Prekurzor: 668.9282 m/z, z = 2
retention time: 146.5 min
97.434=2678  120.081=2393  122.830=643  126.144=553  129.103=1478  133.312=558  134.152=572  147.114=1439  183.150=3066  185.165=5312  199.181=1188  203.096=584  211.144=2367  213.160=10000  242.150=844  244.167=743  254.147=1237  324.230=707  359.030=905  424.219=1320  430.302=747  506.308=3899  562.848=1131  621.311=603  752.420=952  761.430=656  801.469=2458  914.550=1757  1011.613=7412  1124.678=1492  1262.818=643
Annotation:
* 129.103 = y(1)-H2O+
* 147.114 = y(1)+
* 183.150 = internal LP-CO
* 185.165 = a(2)+
* 211.144 = internal LP
* 213.160 = b(2)+
* 324.230 = internal LLP
* 430.302 = y(4)+
* 506.308 = y(9)++
* 562.848 = y(10)++
* 801.469 = y(7)+
* 914.550 = y(8)+
* 1011.613 = y(9)+
* 1124.678 = y(10)+
Peptide: VLLPLLEELGIK, 0.99
PTMs: none
Calculated mass: 1335.8377 Da
Mass error: +3.1 ppm
Matched intensity: 72%
Cleavages seen: 6 of 11
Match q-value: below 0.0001
From protein: Protein disulfide-isomerase-like protein of the testis (Pdilt, Q9DAN1)
Taxon: Mus musculus
Order not fixed by the main ion series: V1-L2, L6-E8, L9-I11

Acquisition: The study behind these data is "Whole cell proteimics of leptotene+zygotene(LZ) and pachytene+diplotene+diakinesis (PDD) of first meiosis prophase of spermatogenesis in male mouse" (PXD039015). The sample is from Mus musculus. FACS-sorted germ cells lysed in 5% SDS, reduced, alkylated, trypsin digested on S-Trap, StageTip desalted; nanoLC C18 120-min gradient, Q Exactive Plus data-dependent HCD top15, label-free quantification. Digestion enzyme: trypsin. Mass spectrometer: Q Exactive Plus. Fragmentation method: HCD.